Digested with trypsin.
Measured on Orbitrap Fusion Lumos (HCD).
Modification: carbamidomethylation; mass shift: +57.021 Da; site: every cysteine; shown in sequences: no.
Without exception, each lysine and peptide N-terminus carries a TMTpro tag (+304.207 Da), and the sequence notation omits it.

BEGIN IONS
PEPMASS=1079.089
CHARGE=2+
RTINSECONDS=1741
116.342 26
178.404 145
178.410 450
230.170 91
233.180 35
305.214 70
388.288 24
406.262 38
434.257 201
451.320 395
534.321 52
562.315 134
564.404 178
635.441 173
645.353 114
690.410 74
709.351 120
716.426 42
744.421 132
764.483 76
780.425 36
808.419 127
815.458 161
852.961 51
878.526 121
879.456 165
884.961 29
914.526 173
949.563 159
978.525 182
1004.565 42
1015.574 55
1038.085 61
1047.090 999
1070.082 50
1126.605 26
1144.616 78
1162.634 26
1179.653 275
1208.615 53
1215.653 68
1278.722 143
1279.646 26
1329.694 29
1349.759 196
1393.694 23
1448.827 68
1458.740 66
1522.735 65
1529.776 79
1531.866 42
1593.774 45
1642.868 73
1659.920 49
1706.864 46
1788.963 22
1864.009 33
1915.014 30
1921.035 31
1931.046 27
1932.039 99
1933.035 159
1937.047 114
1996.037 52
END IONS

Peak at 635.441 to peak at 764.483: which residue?
The gap comes to 129.042. The residue that fits is glutamate (E), residue mass 129.043.

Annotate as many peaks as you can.
y(1) +K = 451.320, y(2) +L = 564.404, y(3) +A = 635.441, y(4) +E = 764.483, y(5) +N = 878.526, y(6) +A = 949.563, y(8) +TE = 1179.653, y(9) +V = 1278.722, y(10) +A = 1349.759, y(11) +V = 1448.827, b(1) +E = 434.257, b(2) +Q = 562.315, b(3) +M[+15.9949] = 709.351, b(4) +V = 808.419, b(5) +A = 879.456, b(6) +V = 978.525, b(8) +TE = 1208.615, b(9) +A = 1279.646, b(10) +N = 1393.694, b(11) +E = 1522.735, b(12) +A = 1593.774, b(13) +L = 1706.864, y(8)-NH3 = 1162.634, y(12)-CH4SO = 1531.866, y(13)-CH4SO = 1659.920, b(3)-CH4SO = 645.353, b(4)-CH4SO = 744.421, b(5)-CH4SO = 815.458, b(6)-CH4SO = 914.526, b(7)-CH4SO = 1015.574, b(8)-CH4SO = 1144.616, b(9)-CH4SO = 1215.653, b(10)-CH4SO = 1329.694, b(11)-CH4SO = 1458.740, b(12)-CH4SO = 1529.776, b(13)-CH4SO = 1642.868, a(1) = 406.262, a(2) = 534.321, a(4) = 780.425, precursor-CH4SO^2+ = 1047.090, precursor-H2O^2+ = 1070.082, tag ion = 305.214

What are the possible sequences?
EQM[+15.9949]VAVTEANEALK
How sure: 99%
Alternatives: none